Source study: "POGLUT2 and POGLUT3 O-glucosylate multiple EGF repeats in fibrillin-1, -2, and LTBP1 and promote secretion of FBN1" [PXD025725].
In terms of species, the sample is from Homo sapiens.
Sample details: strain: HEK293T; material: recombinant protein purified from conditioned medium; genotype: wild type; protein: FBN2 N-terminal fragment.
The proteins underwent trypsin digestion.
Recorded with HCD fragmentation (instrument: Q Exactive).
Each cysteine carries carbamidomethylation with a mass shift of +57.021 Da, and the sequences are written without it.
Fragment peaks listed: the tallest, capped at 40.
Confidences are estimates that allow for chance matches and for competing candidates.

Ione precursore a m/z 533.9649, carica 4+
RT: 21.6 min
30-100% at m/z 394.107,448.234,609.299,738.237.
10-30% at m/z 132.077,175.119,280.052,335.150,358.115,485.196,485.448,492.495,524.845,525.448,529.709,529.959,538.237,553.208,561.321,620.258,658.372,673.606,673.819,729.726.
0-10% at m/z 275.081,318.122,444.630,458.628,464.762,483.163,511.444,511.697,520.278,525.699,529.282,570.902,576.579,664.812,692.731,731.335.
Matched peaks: y1 +R (175.119), y2 +C (335.150), y3 +L (448.234), y4 +L (561.321), y5 +P (658.372), y7++ +RN (464.762), y8++ +E (529.282), y9++ +C (609.299), y10++ +E (673.819), y11++ +D (731.335), y13+++ +D[+37.9469]I (576.579), y14+++ +M (620.258), y15+++ +C (673.606), b2 +NC (275.081), b11++ (738.237), y2-NH3 (318.122), y8-H2O++ (520.278), y10-H2O++ (664.812), b11-NH3++ (729.726), precursor-NH3++++ (529.709), precursor-NH3++++ iso1 (529.959)
Top hit: NCMDIDECERNPLLCR, carrying a calcium ion in place of two protons (+37.947 Da) at an undetermined site
Confidence: 90%
Protein's organism: Homo sapiens
Observed mass: 2131.830 Da